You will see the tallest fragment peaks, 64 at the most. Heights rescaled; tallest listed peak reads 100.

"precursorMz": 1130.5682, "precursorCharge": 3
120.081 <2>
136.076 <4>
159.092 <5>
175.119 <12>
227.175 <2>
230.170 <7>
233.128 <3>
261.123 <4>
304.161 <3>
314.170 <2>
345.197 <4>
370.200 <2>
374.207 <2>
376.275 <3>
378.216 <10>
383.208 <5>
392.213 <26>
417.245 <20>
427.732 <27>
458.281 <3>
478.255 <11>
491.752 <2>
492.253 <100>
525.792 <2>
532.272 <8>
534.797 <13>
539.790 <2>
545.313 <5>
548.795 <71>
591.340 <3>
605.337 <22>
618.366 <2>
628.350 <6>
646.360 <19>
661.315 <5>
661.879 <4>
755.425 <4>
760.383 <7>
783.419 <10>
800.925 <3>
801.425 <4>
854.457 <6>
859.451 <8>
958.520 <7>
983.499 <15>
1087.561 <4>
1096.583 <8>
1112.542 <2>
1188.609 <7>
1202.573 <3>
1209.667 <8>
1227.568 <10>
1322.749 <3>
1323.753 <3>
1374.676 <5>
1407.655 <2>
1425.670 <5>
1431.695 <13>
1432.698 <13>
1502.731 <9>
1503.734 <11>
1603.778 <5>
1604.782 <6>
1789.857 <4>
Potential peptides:
1. [TMT6plex]-DISTHAELLIYDWTAGGETEVVVEDIER (confidence 99%)
Molecular formula: C147[13C]4H234N35[15N]O52; Calculated mass: 3388.6877 Da; Precursor mass error: -1.5 ppm; Explained intensity: 87%; Bonds covered: 25 of 27; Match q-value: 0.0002; Organism: Drosophila melanogaster; Precursor neutral mass: 3388.683 Da
Ion assignments:
mz,ion
175.119,y1
304.161,y2
417.245,y3
532.272,y4
661.315,y5
760.383,y6
859.451,y7
958.520,y8
1087.561,y9
1188.609,y10
1374.676,y12
1431.695,y13
1502.731,y14
1603.778,y15
1789.857,y16
345.197,b1
458.281,b2
545.313,b3
646.360,b4
783.419,b5
392.213,b5++
854.457,b6
427.732,b6++
983.499,b7
492.253,b7++
1096.583,b8
548.795,b8++
1209.667,b9
605.337,b9++
1322.749,b10
661.879,b10++
800.925,b12++
628.350,b4-H2O
383.208,b5-H2O++
539.790,b8-H2O++
618.366,a4
755.425,a5
227.175,internal LL
314.170,internal AEL
136.076,imm. Y
159.092,imm. W
230.170,cleaved tag
801.425,b12++ 13C
1323.753,b10 13C
1432.698,y13 13C
1503.734,y14 13C
1604.782,y15 13C

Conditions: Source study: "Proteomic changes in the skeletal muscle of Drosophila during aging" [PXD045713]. Taxonomy: Drosophila melanogaster. Sample details: run type: fraction series; strain: w1118; material: thorax (skeletal muscle), male; mixed conditions: age 1 week and 8 weeks; fraction: 13. Cleavage enzyme: trypsin. Instrument: Orbitrap Fusion, HCD.